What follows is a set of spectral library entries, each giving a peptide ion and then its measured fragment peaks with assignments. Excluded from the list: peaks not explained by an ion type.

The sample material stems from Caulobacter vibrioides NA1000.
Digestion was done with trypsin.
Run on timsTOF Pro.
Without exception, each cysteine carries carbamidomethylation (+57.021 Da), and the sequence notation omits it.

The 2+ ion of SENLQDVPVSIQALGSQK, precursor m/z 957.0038
331.123 1905 b3
357.174 341 internal ENL
419.226 478 y4
427.175 370 b4-NH3
444.202 1203 b4
572.275 1029 b5
603.347 1507 y6
687.293 7065 b6
731.407 1283 y7
758.363 1014 a7
768.337 5659 b7-H2O
786.359 7231 b7
931.525 2333 y9
1109.613 442 y11-H2O
1127.639 8319 y11
1165.580 522 b11-NH3
1226.708 1254 y12
1341.727 630 y13
1912.996 9999 parent
ID confidence: high

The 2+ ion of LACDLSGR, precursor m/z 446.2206
276.065 1225 internal CD
302.141 318 y3-NH3
319.169 1588 y3
345.160 343 b3
347.099 334 internal ACD
389.149 629 internal CDL
414.245 254 y4-H2O
432.254 4133 y4
547.281 5555 y5
689.300 645 y6-H2O
690.290 404 y6-NH3
707.314 9999 y6
778.352 8313 y7
ID confidence: high

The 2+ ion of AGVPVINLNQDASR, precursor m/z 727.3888
448.216 342 y4
507.263 238 y9-NH3++
576.267 361 y5
663.361 335 y12++
690.313 974 y6
718.876 446 parent-NH3++
803.395 610 y7
917.438 1804 y8
1030.521 867 y9
1129.585 312 y10
1226.647 9999 y11
ID confidence: high

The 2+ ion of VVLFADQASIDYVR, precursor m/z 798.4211
334.137 1243 internal FAD
403.220 1433 y7-H2O++
560.774 1594 y10-NH3++
690.845 1838 y12-NH3++
748.890 1838 y13++
752.390 7756 y6
773.423 3460 b7
823.436 3326 y7
1066.516 3541 y9
1137.547 7947 y10
1141.568 1406 b11-H2O
1284.629 5975 y11
1397.695 9999 y12
ID confidence: high

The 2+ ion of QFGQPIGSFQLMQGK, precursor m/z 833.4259
276.134 2441 b2
316.125 293 b3-NH3
332.191 1544 y3
333.151 767 b3
443.197 792 b4-H2O
444.188 1710 b4-NH3
461.214 3083 b4
558.260 348 b5
576.311 540 y5
658.340 293 y12-H2O++
671.346 973 b6
704.374 394 y6
711.352 893 b7-NH3
995.497 449 y9
1205.637 6835 y11
1665.844 9999 parent
ID confidence: high